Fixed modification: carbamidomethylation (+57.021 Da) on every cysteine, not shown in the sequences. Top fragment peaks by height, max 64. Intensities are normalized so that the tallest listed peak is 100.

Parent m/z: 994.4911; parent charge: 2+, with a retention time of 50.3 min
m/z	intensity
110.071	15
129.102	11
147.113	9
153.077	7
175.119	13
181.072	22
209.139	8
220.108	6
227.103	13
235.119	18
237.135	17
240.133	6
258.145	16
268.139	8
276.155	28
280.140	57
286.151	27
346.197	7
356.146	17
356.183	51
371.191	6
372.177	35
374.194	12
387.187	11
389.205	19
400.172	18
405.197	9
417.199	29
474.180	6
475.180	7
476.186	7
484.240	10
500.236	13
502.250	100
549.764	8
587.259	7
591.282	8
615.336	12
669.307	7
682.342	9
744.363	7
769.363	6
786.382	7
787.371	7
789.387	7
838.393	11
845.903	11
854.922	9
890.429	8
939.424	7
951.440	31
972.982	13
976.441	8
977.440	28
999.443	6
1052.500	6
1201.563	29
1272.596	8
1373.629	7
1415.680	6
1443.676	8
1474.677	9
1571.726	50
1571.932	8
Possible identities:
1) [Carbamyl]-HVHPTTAPDVTSSLPEEK (prob. 0.99)
PTMs: carbamylation on the N-terminus
Molecular formula: C85H134N24O31
Calculated mass: 1986.9647 Da
Precursor mass error: +1.5 ppm
Bond coverage: 10 of 17
Residues the ladder does not order: P4-D9, T11-S13
Marked peaks: 502.250 -> y4+, 280.140 -> b2+, 417.199 -> b3+, 276.155 -> y2+, 181.072 -> b1+, 389.205 -> a3+, 235.119 -> internal HP, 237.135 -> internal VH, 356.146 -> internal PEE, 258.145 -> y2-H2O+, 110.071 -> H immonium, 500.236 -> b9++, 227.103 -> internal PE, 615.336 -> y5+, 129.102 -> y1-H2O+, 387.187 -> y3-H2O+, 484.240 -> y4-H2O+, 147.113 -> y1+, 854.922 -> y16++, 405.197 -> y3+, 209.139 -> internal VH-CO, 549.764 -> b10++, 591.282 -> b11-H2O++, 1373.629 -> b13+, 153.077 -> a1+, 371.191 -> internal PTTA, 769.363 -> b7-H2O+

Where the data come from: Organism: Homo sapiens. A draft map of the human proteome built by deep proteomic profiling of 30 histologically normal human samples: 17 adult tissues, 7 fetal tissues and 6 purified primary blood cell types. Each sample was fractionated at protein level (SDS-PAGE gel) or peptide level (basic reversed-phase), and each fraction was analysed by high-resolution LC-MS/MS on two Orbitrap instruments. The digest was prepared with trypsin. Fragmentation mode: HCD.